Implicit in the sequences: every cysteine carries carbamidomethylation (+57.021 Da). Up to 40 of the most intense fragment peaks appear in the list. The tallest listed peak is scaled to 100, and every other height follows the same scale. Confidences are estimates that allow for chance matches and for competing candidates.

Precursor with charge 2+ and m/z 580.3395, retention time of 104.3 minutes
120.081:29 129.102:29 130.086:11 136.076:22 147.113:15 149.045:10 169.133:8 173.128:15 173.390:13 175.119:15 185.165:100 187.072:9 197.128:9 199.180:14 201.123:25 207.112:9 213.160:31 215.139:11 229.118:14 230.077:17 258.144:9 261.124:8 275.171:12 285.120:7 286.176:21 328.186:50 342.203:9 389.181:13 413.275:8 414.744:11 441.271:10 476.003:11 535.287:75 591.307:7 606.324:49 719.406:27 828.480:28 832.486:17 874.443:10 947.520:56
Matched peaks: [(147.11, "y(1) +K"), (275.17, "y(2) +Q"), (535.29, "y(4) +PY"), (606.32, "y(5) +A"), (719.41, "y(6) +L"), (832.49, "y(7) +L"), (947.52, "y(8) +D"), (213.16, "b(2) +VI"), (328.19, "b(3) +D"), (441.27, "b(4) +L"), (129.10, "y(1)-H2O"), (130.09, "y(1)-NH3"), (258.14, "y(2)-NH3"), (185.17, "a(2)"), (413.28, "a(4)"), (201.12, "internal ID-CO"), (229.12, "internal ID"), (261.12, "internal PY"), (342.20, "internal IDL"), (389.18, "internal PYQ"), (136.08, "imm Y")]
Rank 1: VIDLLAPYQK
Est. probability: 0.99
Molecular formula: C55H90N12O15
Error: -0.4 ppm
Backbone bonds with an ion: 7 of 9
Precursor neutral mass: 1158.664 Da
Residues the ladder does not order: V1-I2, P7-Y8

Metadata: Proteins were cut into peptides with trypsin. Acquisition: HCD on Orbitrap Fusion.